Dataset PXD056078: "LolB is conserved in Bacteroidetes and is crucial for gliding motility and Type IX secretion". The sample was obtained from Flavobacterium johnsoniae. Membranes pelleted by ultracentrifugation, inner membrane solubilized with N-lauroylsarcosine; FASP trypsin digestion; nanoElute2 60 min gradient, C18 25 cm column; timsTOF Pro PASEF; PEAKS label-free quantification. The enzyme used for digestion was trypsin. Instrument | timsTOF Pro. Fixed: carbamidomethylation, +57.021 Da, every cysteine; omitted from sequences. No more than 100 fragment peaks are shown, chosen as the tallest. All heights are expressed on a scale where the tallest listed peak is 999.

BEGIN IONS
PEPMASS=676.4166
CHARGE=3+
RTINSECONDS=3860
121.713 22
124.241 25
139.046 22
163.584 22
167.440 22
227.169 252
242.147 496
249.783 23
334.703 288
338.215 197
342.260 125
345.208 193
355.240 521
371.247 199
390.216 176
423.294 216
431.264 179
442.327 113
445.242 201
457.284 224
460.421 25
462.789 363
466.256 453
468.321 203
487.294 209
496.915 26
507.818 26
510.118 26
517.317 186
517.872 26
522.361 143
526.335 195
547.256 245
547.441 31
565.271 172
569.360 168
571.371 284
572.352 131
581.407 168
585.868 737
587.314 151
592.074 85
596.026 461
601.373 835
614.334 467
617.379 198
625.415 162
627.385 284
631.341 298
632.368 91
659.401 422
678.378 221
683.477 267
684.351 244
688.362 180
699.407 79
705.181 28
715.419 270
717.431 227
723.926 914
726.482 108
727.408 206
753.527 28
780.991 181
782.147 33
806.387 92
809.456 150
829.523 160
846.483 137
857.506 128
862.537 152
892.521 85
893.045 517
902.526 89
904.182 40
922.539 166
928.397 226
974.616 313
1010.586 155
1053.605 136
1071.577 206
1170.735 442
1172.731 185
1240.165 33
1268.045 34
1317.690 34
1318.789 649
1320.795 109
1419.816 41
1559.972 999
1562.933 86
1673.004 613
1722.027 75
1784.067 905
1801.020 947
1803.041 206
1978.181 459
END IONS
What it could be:
1. LIQILEFPVLFLGAKPTK	confident
Modifications: none | Theoretical neutral mass: 2026.2231 Da | Cleavages seen: 9 of 17 | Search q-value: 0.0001 | Measured neutral mass: 2026.228 Da | Order not fixed by the main ion series: L1-Q3, P8-V9, F11-L12, G13-K15, P16-K18
Fragment annotation: 338.215: b3-NH3, 345.208: y3, 355.240: b3, 431.264: y8++, 457.284: internal FPVL, 468.321: b4, 526.335: y5-H2O, 581.407: b5, 585.868: y11++, 601.373: y6, 659.401: y12++, 715.419: y13-NH3++, 723.926: y13++, 829.523: a7, 857.506: b7, 892.521: y16-NH3++, 974.616: y9, 1170.735: y11, 1673.004: y15, 1784.067: y16-NH3